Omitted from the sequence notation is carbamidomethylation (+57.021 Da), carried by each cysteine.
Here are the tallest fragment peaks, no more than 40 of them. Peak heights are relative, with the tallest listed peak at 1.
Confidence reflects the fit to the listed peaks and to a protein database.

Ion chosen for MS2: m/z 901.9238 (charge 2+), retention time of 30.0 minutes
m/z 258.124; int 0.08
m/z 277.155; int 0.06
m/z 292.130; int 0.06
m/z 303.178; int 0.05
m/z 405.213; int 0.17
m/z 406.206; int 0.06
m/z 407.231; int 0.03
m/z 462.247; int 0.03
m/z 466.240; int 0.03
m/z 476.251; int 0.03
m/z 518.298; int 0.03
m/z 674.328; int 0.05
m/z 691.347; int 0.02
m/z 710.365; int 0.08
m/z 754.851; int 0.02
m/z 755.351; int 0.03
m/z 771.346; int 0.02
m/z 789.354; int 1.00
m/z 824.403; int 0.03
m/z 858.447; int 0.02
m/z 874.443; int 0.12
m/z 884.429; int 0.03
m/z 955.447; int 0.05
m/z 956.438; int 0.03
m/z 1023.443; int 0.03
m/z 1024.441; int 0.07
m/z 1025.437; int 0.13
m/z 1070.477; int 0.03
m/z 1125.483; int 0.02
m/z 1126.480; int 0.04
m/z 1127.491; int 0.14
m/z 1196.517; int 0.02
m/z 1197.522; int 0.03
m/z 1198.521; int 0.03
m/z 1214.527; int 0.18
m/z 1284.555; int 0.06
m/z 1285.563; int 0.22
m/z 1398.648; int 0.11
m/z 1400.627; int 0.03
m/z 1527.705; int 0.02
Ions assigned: 303.178 (y3) | 466.240 (y4) | 710.365 (y6) | 824.403 (y7) | 955.447 (y8) | 1070.477 (y9) | 1127.491 (y10) | 1214.527 (y11) | 1285.563 (y12) | 1398.648 (y13) | 277.155 (b2) | 405.213 (b3) | 518.298 (b4) | 1196.517 (y11-H2O) | 754.851 (y14-H2O 2+) | 755.351 (y14-NH3 2+) | 292.130 (internal-YAG) | 476.251 (internal-YQLA)
Proposed sequence: IYQLASGDMNPFYAGR
How sure: good
Competing matches: none in contention
PTMs: none
Calculated monoisotopic mass: 1801.8458 Da
Precursor mass error: -7.0 ppm
Share of listed intensity explained: 41%
Bonds covered: 11 of 15
Order not fixed by the main ion series: I1-Y2, P11-F12, A14-R16

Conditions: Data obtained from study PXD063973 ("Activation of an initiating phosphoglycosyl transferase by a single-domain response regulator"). The sample was prepared from Myxococcus xanthus DK 1622. The sample: strain: DK1622 background; material: cells. Peptides were generated by digestion with trypsin. How were the spectra acquired? On Orbitrap Exploris 480, using HCD.